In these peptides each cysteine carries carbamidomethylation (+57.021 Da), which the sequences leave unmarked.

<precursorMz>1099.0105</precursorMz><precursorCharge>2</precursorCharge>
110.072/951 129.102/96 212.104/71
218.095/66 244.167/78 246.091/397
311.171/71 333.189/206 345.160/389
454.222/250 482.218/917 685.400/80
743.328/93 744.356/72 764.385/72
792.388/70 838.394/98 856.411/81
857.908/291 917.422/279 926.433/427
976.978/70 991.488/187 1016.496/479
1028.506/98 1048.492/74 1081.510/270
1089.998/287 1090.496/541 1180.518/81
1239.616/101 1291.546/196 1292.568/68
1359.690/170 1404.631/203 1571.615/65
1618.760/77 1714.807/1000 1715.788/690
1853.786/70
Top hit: NMVHPNVICDGCNGPVVGTR isolated at M+1 - probable, 90%
PTMs: only the fixed ones | Formula: C89H146N30O29S3 | Intensity explained: 75% | Protein: Sequestosome-1 (SQSTM1, Q13501) | Species: Homo sapiens | Stretches of unproven order: N1-M2, P5-V7, C9-D10, G11-N13, G14-V17, G18-R20
Annotation: 333.189 is y3 | 685.400 is y7 | 1016.496 is y10 | 1291.546 is y12 | 1404.631 is y13 | 1714.807 is y16 | 857.908 is y16²⁺ | 926.433 is y17²⁺ | 246.091 is b2 | 345.160 is b3 | 482.218 is b4 | 792.388 is b7 | 1180.518 is b10 | 917.422 is y17-H2O²⁺ | 218.095 is a2 | 454.222 is a4 | 764.385 is a7 | 1089.998 is p-NH3²⁺ | 212.104 is int. PN | 311.171 is int. PNV | 110.072 is Imm-H | 1090.496 is p-NH3²⁺ isotope

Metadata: Sample from Homo sapiens. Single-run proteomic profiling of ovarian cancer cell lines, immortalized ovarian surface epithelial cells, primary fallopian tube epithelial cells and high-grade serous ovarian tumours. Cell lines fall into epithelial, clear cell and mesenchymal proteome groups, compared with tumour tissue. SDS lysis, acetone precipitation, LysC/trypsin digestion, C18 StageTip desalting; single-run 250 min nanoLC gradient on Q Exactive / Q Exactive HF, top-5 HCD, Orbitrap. Sample conditions: material: cell line; strain: A2780CP70. For digestion, trypsin was used. How were the ions fragmented? By HCD.